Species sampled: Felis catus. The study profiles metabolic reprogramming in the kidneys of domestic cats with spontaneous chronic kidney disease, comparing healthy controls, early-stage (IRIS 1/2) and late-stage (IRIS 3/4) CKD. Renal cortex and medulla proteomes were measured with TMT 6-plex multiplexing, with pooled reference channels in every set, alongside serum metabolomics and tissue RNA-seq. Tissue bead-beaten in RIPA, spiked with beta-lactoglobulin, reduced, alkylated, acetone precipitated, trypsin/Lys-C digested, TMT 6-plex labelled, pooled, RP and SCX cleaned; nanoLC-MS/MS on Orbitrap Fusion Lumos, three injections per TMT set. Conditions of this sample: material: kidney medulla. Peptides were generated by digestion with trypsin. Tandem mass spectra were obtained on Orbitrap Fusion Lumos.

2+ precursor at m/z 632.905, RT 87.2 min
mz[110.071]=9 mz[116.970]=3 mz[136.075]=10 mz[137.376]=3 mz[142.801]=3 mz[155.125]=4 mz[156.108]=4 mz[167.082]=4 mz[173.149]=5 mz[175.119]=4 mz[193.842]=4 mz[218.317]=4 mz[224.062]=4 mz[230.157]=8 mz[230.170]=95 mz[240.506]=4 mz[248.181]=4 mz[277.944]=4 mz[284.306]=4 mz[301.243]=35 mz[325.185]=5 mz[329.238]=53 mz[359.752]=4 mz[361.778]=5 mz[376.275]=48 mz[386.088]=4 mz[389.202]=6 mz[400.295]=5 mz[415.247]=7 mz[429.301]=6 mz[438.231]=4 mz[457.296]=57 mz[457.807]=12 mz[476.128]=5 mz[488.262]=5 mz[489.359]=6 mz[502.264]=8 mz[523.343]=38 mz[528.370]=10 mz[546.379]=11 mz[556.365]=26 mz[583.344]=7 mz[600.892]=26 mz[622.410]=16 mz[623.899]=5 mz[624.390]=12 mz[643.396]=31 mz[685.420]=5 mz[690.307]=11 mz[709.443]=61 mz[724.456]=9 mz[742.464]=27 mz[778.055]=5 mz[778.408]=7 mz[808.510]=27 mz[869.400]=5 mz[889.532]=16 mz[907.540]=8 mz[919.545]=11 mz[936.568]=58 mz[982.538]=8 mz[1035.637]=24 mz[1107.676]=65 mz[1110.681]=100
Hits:
- (+229.16)-VQVSVFK(+229.16) (secure, 99%)
Modified residues: a TMT 6/10/11-plex tag on the N-terminus and a TMT 6/10/11-plex tag on K7 | Formula: C54[13C]8H103N11[15N]2O14 | Theoretical neutral mass: 1263.7957 Da | Intensity explained: 59% | Bond coverage: 6 of 6 | Protein match: argininosuccinate synthase (ASS1, A0ABI7Y4R5) | Location: 400-406
Fragment assignments:
230.170,intact tag
301.243,a1
329.238,b1
376.275,y1
429.301,a2
457.296,b2
523.343,y2
528.370,a3
556.365,b3
622.410,y3
623.899,prec-H2O++
624.390,prec-NH3++
643.396,b4
709.443,y4
724.456,b5-H2O
742.464,b5
808.510,y5
889.532,b6
919.545,y6-NH3
936.568,y6